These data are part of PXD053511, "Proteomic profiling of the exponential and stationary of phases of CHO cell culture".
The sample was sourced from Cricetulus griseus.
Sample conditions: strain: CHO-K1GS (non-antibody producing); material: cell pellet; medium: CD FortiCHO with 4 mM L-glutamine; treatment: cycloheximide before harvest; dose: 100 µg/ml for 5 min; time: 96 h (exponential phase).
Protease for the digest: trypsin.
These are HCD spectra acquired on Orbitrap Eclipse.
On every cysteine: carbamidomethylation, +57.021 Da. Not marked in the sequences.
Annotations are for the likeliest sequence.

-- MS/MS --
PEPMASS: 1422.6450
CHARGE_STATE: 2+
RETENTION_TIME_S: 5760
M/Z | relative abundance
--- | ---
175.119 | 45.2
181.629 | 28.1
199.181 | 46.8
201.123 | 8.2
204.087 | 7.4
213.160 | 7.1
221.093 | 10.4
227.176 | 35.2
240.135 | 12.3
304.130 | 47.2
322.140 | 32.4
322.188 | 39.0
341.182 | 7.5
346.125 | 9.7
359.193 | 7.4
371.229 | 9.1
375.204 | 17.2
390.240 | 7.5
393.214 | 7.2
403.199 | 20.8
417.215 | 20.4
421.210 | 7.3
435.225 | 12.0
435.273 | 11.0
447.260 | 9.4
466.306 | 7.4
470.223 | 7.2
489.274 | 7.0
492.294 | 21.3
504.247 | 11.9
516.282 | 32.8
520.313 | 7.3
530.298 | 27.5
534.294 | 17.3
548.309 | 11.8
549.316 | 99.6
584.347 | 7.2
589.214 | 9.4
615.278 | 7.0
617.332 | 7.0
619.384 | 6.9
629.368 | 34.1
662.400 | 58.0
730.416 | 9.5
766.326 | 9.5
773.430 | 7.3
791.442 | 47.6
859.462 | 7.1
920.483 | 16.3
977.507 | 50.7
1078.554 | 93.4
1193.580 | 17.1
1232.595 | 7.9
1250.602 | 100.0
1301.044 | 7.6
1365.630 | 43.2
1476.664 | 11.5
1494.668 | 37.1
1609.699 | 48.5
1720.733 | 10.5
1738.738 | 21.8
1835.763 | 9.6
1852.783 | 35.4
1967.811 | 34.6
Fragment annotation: [(175.119, "y1"), (199.181, "a2"), (201.123, "int(TV)"), (221.093, "int(YG)"), (227.176, "b2"), (304.130, "int(YGT-H2O)"), (322.140, "int(YGT)"), (322.188, "y2"), (346.125, "int(TED)"), (359.193, "int(GTVT)"), (375.204, "int(GGLF)"), (390.240, "b3"), (421.210, "int(YGTV)"), (435.225, "int(IYGT)"), (435.273, "y3"), (447.260, "b4"), (492.294, "y4"), (520.313, "a5"), (530.298, "b5-H2O"), (548.309, "b5"), (549.316, "y5"), (629.368, "b6-H2O"), (662.400, "y6"), (730.416, "b7-H2O"), (773.430, "y7-H2O"), (791.442, "y7"), (859.462, "b8-H2O"), (920.483, "y8"), (977.507, "y9"), (1078.554, "y10"), (1193.580, "y11"), (1232.595, "y12-H2O"), (1250.602, "y12"), (1301.044, "y24-NH3²⁺"), (1365.630, "y13"), (1476.664, "y14-H2O"), (1494.668, "y14"), (1609.699, "y15"), (1720.733, "y16-H2O"), (1738.738, "y16"), (1835.763, "y17-NH3"), (1852.783, "y17"), (1967.811, "y18")]
Possible sequences:
1. LIYGTVTEDNEDEDGDTGEELGGLFR (99%)
PTMs: none; Molecular formula: C120H182N30O50; Theoretical neutral mass: 2843.2621 Da; Matched intensity: 83%; Backbone bonds with an ion: 22 of 25; From protein: BMS1, ribosome biogenesis factor (Bms1, G3HKS8); Location: 686-711; Taxon: Cricetulus griseus; Neutral mass: 2843.275 Da; Residues whose order the peaks leave open: V6-E8